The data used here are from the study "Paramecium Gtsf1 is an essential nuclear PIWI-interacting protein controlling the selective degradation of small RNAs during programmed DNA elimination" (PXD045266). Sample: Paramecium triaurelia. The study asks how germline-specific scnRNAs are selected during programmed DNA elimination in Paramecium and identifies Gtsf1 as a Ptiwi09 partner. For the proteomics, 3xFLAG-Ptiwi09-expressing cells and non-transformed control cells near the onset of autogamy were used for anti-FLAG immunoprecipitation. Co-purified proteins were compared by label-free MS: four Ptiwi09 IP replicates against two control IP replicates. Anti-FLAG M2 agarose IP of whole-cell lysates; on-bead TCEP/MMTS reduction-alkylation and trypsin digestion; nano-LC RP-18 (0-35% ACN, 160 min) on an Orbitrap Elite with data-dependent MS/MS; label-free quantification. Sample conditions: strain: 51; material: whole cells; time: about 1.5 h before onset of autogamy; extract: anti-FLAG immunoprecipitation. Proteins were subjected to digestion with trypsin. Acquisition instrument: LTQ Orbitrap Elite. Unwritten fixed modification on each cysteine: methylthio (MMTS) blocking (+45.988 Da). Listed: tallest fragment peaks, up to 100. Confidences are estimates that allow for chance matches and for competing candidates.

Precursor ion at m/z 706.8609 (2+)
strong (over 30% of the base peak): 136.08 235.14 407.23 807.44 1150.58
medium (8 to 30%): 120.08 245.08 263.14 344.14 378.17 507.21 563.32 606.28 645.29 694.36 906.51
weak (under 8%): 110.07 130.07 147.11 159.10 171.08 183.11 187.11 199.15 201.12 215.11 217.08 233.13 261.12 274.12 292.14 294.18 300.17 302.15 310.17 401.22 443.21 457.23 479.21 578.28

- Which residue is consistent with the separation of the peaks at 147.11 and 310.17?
  It works out to 163.06, which fits tyrosine (Y) (residue mass 163.06).

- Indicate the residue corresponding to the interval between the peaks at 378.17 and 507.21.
  Measured gap 129.04 versus residue mass 129.04: a match to glutamate (E).

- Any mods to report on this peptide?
  No reportable modification.

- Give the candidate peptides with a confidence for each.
  YVDEVIMGVPYK
Match confidence: confident

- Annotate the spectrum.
  235.14 (a2); 407.23 (y3); 136.08 (immonium Y); 1150.58 (y10); 807.44 (y7); 263.14 (b2); 694.36 (y6); 378.17 (b3); 344.14 (int. VDE); 507.21 (b4); 563.32 (y5); 906.51 (y8); 245.08 (int. DE); 606.28 (b5); 147.11 (y1); 578.28 (a5); 261.12 (int. PY); 457.23 (int. DEVI); 310.17 (y2); 479.21 (a4); 233.13 (int. PY-CO); 217.08 (int. DE-CO); 443.21 (int. VDEV); 401.22 (int. VIMG); 302.15 (int. IMG)

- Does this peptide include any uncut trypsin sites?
  None present.

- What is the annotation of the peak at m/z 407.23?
  The m/z 407.23 peak is y3, meaning the last 3 residues (PYK), charge 1+.

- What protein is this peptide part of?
  Cytidyltransferase-like domain-containing protein (POCTA_138.1.T0910072, A0A8S1WGR8, Paramecium octaurelia), residues 323 to 334; it is shared, with other genes numbering 2.

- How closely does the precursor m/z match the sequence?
  Calculated m/z: 706.8601; error: +1.1 ppm.